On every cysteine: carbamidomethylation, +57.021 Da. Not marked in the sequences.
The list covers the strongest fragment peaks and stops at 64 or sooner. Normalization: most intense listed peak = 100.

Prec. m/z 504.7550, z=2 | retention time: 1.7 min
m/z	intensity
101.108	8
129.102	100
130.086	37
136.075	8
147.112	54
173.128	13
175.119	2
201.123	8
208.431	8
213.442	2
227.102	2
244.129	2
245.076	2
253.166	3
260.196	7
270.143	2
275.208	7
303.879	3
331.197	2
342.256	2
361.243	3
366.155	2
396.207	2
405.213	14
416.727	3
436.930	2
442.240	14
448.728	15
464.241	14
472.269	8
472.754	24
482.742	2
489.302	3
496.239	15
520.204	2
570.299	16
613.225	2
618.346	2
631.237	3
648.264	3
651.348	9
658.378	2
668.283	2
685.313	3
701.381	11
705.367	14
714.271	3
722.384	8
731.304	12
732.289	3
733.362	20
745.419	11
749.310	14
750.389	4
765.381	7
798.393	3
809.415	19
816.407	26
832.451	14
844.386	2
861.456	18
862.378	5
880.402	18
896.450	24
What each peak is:
  129.102 y_1-H2O+
  147.112 y_1+
  130.086 y_1-NH3+
  816.407 y_7-CH4SO+
  472.754 precursor-CH4SO++
  880.402 y_7+
  496.239 precursor-NH3++
  749.310 b_6+
  731.304 b_6-H2O+
  701.381 y_6-CH4SO+
  101.108 a_1+
  472.269 y_4-NH3+
  260.196 y_2+
  765.381 y_6+
  648.264 b_5+
  732.289 b_6-NH3+
  685.313 b_6-CH4SO+
  631.237 b_5-NH3+
  798.393 b_7-CH4SO+
  489.302 y_4+
  361.243 y_3+
  520.204 b_4+
  366.155 b_6-H2O++
  618.346 y_5+
  227.102 b_2-NH3+
  844.386 b_7-H2O+
  244.129 b_2+
Hits: {"KN(+0.98)M(+15.99)EQTIK": 0.99}
Elemental formula: C41H73N11O16S
Matched intensity: 56%
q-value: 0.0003
Residues whose order the peaks leave open: none

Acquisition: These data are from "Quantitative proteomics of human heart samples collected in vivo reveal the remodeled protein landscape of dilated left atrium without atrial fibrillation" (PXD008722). In terms of species, the sample is from Homo sapiens. Sample details: material: right atrium biopsy; clinical group: mitral valve regurgitation; fraction: 8. Cleaved with trypsin. Instrument: Q Exactive, HCD.